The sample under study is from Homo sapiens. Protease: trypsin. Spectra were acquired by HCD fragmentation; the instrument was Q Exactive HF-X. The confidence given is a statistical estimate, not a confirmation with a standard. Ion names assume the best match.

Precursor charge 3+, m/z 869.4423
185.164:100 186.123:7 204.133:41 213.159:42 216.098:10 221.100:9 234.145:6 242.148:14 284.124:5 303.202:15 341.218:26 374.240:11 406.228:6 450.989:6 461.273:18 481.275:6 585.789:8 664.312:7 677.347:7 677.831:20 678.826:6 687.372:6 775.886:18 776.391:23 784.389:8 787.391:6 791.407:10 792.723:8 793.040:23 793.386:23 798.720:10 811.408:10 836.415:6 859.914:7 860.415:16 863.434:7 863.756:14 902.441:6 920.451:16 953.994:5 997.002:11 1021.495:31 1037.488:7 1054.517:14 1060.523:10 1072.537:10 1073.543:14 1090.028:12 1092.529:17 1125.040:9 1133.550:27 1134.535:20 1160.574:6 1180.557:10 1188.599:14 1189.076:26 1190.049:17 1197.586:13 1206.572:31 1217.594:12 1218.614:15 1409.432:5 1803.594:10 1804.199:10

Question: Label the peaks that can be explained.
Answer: a2 185.164; y2-H2O 186.123; y2 204.133; b2 213.159; int. QS 216.098; int. IQ 242.148; y3 303.202; b3 341.218; y4 374.240; y5 461.273; b5-H2O 481.275; y8 791.407; y23+++ 798.720; y24+++ 836.415; parent-H2O+++ 863.434; parent-NH3+++ 863.756; y9-H2O 902.441; y9 920.451; y19++ 997.002; y10 1021.495; y20++ 1054.517; y21++ 1090.028; y11 1092.529; y22-NH3++ 1125.040; y22++ 1133.550; y23-NH3++ 1189.076; y23++ 1197.586; y12 1206.572

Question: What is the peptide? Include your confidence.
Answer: VIQSADSKTKENVNATENCISAVGK
P(correct): 99%